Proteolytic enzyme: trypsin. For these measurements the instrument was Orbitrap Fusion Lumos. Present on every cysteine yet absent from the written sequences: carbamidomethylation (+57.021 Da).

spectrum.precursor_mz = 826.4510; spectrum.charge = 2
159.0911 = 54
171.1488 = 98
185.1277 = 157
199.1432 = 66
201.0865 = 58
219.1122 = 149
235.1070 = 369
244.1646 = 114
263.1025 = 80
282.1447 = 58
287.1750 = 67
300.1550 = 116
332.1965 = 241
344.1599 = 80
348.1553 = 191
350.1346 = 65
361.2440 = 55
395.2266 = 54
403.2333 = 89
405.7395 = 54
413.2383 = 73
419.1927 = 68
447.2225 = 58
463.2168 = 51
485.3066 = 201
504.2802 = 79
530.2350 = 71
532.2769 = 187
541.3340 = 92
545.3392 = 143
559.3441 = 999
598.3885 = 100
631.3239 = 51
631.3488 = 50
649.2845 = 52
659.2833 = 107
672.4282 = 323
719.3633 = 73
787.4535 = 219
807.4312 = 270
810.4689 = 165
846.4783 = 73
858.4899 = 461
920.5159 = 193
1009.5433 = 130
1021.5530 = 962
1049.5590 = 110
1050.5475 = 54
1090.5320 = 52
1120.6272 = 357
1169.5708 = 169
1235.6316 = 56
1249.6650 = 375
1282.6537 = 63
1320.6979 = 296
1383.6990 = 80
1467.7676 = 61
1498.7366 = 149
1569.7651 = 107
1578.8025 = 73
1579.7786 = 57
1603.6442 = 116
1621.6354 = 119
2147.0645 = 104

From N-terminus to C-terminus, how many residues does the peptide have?
Peptide length = 15 residues.

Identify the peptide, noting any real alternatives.
ALFAEVYADIPTTLK 0.99

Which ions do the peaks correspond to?
185.1277,b2
201.0865,AE internal
219.1122,FA internal
235.1070,YA internal
282.1447,AEV-H2O internal
300.1550,AEV internal
332.1965,b3
348.1553,FAE internal
350.1346,YAD internal
361.2440,y3
403.2333,b4
413.2383,IPTT internal
447.2225,FAEV internal
463.2168,AEVY internal
504.2802,a5
532.2769,b5
541.3340,y5-H2O
559.3441,y5
631.3488,b6
672.4282,y6
787.4535,y7
858.4899,y8
1021.5530,y9
1120.6272,y10
1249.6650,y11
1320.6979,y12
1467.7676,y13